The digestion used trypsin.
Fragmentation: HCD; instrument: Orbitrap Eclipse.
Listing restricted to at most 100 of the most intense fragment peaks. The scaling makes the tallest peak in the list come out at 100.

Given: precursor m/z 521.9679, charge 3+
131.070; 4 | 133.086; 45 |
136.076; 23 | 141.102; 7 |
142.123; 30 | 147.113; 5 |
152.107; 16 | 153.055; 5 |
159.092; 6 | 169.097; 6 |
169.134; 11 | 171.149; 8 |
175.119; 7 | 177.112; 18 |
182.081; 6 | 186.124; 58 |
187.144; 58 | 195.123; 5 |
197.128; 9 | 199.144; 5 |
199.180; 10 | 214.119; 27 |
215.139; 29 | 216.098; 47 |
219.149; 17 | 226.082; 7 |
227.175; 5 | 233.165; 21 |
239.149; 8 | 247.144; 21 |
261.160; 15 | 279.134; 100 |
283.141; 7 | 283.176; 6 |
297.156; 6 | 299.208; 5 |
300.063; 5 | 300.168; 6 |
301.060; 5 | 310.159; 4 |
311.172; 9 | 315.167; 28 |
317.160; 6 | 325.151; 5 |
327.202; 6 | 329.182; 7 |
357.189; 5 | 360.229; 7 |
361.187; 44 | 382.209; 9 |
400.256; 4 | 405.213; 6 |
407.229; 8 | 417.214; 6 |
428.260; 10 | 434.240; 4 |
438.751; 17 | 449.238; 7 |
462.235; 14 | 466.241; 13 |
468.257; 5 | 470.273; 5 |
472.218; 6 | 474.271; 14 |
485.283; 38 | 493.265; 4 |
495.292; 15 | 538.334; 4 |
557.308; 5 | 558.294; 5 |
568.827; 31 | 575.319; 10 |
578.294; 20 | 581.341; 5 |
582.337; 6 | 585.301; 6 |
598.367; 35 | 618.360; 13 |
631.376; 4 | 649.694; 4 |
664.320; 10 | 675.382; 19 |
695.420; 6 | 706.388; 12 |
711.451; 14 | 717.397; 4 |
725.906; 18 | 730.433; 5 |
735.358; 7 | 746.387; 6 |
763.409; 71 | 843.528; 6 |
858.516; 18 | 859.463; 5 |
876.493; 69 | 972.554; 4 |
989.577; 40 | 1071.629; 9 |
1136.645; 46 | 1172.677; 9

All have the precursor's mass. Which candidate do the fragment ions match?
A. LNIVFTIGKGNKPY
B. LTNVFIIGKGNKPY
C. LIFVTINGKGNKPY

Result: B, LTNVFIIGKGNKPY.

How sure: near certain
Fragment assignments: 136.076: Y immonium, 182.081: y1, 186.124: internal GK, 187.144: a2, 197.128: b2-H2O, 199.180: internal II-CO, 214.119: internal NV, 215.139: b2, 216.098: internal TN, 219.149: internal VF-CO, 227.175: internal II, 233.165: internal FI-CO, 247.144: internal VF, 261.160: internal FI, 279.134: y2, 297.156: internal TNV-H2O, 299.208: internal IGK, 300.168: internal KGN, 311.172: b3-H2O, 315.167: internal TNV, 329.182: b3, 357.189: internal GKGN, 360.229: internal VFI, 361.187: internal NVF, 382.209: y7++, 407.229: y3, 428.260: internal KGNK, 438.751: y8++, 462.235: internal TNVF, 474.271: internal NVFI, 495.292: y9++, 557.308: b5-H2O, 558.294: b5-NH3, 568.827: y10++, 575.319: b5, 578.294: y5, 618.360: y11++, 675.382: y12++, 706.388: y6, 717.397: y13-NH3++, 725.906: y13++, 746.387: y7-NH3, 763.409: y7, 858.516: b8, 859.463: y8-NH3, 876.493: y8, 972.554: y9-NH3, 989.577: y9, 1136.645: y10